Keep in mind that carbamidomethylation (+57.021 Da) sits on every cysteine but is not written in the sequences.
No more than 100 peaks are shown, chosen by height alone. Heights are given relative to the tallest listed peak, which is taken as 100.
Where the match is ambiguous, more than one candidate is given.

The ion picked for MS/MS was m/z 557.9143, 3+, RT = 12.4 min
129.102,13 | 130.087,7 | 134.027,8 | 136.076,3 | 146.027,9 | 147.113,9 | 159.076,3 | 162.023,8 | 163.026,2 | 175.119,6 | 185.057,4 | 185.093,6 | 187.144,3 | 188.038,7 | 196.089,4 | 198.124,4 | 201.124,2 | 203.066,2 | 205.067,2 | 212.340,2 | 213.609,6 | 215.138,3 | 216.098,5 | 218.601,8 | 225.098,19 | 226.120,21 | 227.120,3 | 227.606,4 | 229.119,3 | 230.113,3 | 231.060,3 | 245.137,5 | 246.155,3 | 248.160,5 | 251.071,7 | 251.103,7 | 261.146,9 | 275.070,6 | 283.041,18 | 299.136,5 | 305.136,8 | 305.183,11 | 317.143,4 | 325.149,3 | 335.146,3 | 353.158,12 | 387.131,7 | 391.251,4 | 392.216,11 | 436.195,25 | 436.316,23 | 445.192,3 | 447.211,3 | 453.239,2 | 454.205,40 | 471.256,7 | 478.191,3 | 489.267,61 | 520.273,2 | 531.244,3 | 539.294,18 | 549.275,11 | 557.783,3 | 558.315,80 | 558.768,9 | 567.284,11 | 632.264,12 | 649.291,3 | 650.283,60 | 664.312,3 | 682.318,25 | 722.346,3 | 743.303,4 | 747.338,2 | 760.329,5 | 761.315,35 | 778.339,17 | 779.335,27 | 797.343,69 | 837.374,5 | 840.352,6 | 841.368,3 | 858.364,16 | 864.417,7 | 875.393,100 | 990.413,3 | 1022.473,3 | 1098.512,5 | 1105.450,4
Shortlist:
1) HSQTIDDPQ(deam)CPSGTK (near certain, 99%)
Modifications: deamidation on Q9
Formula: C67H106N20O28S
Calculated mass: 1670.7206 Da
Mass error: +0.3 ppm
Cleavages seen: 13 of 14
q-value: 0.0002
Measured neutral mass: 1670.721 Da
Peak labels: {"875.393": "y8", "797.343": "b7", "489.267": "y5", "454.205": "b4", "761.315": "y7-NH3", "779.335": "b7-H2O", "682.318": "b6", "436.195": "b4-H2O", "225.098": "b2", "539.294": "a5", "778.339": "y7", "858.364": "y8-NH3", "129.102": "y1-H2O", "353.158": "b3", "632.264": "y6-NH3", "567.284": "b5", "549.275": "b5-H2O", "392.216": "y4", "305.183": "y3", "147.113": "y1", "218.601": "b4-H2O²⁺", "387.131": "int(PQ(deam)C)", "471.256": "y5-H2O", "130.087": "y1-NH3", "185.093": "int(PS)", "248.160": "y2", "760.329": "y7-H2O", "245.137": "y5²⁺", "299.136": "int(SQT-H2O)", "216.098": "int(SQ)", "227.606": "b4²⁺", "1105.450": "y10", "317.143": "int(SQT)", "335.146": "b3-H2O", "231.060": "int(DD)", "229.119": "int(ID)", "445.192": "int(TIDD)", "649.291": "y6", "664.312": "b6-H2O", "325.149": "y6²⁺", "187.144": "int(TI-CO)", "990.413": "y9", "215.138": "int(TI)", "159.076": "int(GT)", "230.113": "int(QT)", "203.066": "int(DD-CO)", "201.124": "int(ID-CO)"}

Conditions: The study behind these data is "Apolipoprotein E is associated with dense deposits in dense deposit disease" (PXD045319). Species sampled: Homo sapiens. FFPE kidney sections; glomeruli laser-microdissected, heat-extracted in Tris/zwittergent, reduced (TCEP), alkylated, trypsin/LysC digested; nanoLC C18 80-min gradient, DDA on Orbitrap Exploris 480 or Q Exactive HF. Proteolysis: trypsin.